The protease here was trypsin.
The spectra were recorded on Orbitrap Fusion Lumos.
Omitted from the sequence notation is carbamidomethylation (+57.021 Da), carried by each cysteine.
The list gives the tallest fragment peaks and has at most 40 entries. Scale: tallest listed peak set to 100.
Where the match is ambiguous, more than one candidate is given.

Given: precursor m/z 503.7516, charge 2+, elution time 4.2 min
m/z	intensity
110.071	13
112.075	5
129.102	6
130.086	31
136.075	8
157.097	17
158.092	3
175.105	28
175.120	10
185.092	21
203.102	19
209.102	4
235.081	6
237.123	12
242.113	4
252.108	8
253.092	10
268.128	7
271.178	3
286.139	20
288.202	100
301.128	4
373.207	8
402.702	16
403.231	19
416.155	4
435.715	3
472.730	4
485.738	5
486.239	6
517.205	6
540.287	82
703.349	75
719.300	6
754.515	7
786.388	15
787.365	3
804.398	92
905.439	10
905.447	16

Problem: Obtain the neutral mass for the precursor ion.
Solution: From (m/z − 1.00728) × 2 we get 1005.489 Da.

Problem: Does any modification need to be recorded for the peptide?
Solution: No, there is none to report.

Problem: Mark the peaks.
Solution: 110.071 (immonium H), 136.075 (immonium Y), 158.092 (y1-NH3), 175.105 (a2), 175.120 (y1), 185.092 (b2-H2O), 203.102 (b2), 253.092 (internal HD), 271.178 (y2-NH3), 286.139 (b3-H2O), 288.202 (y2), 301.128 (internal YH), 402.702 (y6++), 403.231 (y3), 416.155 (internal YHD), 517.205 (internal TYHD), 540.287 (y4), 703.349 (y5), 719.300 (b6), 786.388 (y6-H2O), 787.365 (y6-NH3), 804.398 (y6), 905.447 (y7)

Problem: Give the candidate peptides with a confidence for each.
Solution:
1. TTTYHDLR 0.99